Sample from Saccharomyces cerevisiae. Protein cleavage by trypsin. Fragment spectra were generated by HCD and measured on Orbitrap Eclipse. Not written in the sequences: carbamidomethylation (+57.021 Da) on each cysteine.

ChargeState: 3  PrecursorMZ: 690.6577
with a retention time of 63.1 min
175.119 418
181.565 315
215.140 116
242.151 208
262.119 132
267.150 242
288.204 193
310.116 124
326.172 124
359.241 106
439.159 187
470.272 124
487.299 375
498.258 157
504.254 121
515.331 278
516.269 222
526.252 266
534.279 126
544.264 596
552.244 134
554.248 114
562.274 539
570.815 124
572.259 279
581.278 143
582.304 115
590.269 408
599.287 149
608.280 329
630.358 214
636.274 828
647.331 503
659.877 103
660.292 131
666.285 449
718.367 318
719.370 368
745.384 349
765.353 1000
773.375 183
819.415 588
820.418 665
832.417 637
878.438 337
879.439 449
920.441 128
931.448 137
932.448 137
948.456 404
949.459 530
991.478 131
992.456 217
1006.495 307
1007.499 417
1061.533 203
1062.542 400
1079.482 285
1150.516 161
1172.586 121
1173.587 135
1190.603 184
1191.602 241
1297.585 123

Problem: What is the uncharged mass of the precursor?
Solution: M = (m/z − 1.00728) × 3 = 2068.951 Da.

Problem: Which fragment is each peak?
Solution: y1+ at 175.119, y2+ at 288.204, y4+ at 515.331, y5+ at 630.358, y6+ at 745.384, y7+ at 832.417, y8+ at 992.456, y9+ at 1079.482, y10+ at 1150.516, y11+ at 1297.585, b5+ at 660.292, b6+ at 773.375, b7+ at 920.441, b8+ at 991.478, a2+ at 267.150

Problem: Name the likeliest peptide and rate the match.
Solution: FFNNHLFASCSDDNILR
Estimated probability: 99%

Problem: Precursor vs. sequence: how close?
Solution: Calculated m/z: 690.6548; error: +4.2 ppm.

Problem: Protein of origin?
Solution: Transcriptional modulator WTM2 (WTM2, Q12206), residues 254 to 270.